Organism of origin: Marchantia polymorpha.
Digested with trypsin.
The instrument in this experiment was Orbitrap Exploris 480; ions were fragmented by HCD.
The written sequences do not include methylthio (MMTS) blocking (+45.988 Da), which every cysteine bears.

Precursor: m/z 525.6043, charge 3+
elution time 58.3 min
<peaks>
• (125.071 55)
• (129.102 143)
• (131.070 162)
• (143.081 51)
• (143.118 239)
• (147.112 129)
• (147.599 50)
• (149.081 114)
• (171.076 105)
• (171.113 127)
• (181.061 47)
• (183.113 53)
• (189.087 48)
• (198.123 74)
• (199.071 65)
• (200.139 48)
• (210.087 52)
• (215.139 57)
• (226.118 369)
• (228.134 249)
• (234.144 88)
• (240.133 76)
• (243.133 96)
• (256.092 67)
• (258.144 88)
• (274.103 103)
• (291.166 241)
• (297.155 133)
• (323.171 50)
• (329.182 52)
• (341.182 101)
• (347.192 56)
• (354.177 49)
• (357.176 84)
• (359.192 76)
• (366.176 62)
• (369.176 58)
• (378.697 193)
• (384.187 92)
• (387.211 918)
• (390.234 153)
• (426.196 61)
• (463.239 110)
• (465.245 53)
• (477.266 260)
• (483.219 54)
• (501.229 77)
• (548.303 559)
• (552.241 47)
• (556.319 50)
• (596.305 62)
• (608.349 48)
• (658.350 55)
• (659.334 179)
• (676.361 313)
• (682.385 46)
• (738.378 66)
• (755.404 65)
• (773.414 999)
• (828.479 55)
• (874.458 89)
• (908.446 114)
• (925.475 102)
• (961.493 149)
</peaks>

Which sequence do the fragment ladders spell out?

Taking the precursor at m/z 525.6043 with its charge of 3+, we get a neutral mass of 1573.791 Da.

Beginning at water plus a proton (19.018), read the y ions from the C-terminus:
y1 147.112: +128.094 = K
y2 234.144: +87.032 = S
y3 291.166: +57.022 = G
y4 390.234: +99.068 = V
y5 477.266: +87.032 = S
y6 548.303: +71.037 = A
y7 676.361: +128.058 = Q
y8 773.414: +97.053 = P
y9 874.458: +101.044 = T
y10 961.493: +87.035 = S
What is left from the last y ion to MH+: 613.31 = an unassigned stretch

b ions in order from the N-terminus, measured from a proton (1.007):
b? 228.134: +227.127 = perhaps A + R, or L/I + N, or Q + V (order unknown)
b? 357.176: +129.042 = E
b? 501.229: +144.053 = perhaps G + S (order unknown)

Between the cleavages of b 501.229 and y 961.493, by the precursor mass: 113.08 = L/I

Partial sequence: {227.127}E{144.053}LSTPQASVGSK. Read L as L or I.

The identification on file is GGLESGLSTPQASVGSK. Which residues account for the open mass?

227.127 = GGL (calculated 227.127)
144.053 = SG (calculated 144.053)
Calculated mass 1573.795 Da; observed 1573.791 Da.

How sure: 0.99
Fragment ions: y1-H2O (129.102) | internal GL-CO (143.118) | y1 (147.112) | internal ST-H2O (171.076) | internal GL (171.113) | internal ST (189.087) | internal PQ-CO (198.123) | a3 (200.139) | internal LE-CO (215.139) | internal PQ (226.118) | b3 (228.134) | y2 (234.144) | internal SGL-H2O (240.133) | internal LE (243.133) | internal ESG-H2O (256.092) | internal SGL (258.144) | internal ESG (274.103) | y3 (291.166) | internal PQA (297.155) | a4 (329.182) | b4 (357.176) | internal GLST (359.192) | y8-NH3++ (378.697) | internal PQAS (384.187) | y8++ (387.211) | y4 (390.234) | b5-H2O (426.196) | y5 (477.266) | b6-H2O (483.219) | b6 (501.229) | y6 (548.303) | b7-H2O (596.305) | y7-H2O (658.350) | y7-NH3 (659.334) | y7 (676.361) | y8-H2O (755.404) | y8 (773.414) | y9 (874.458) | y10 (961.493)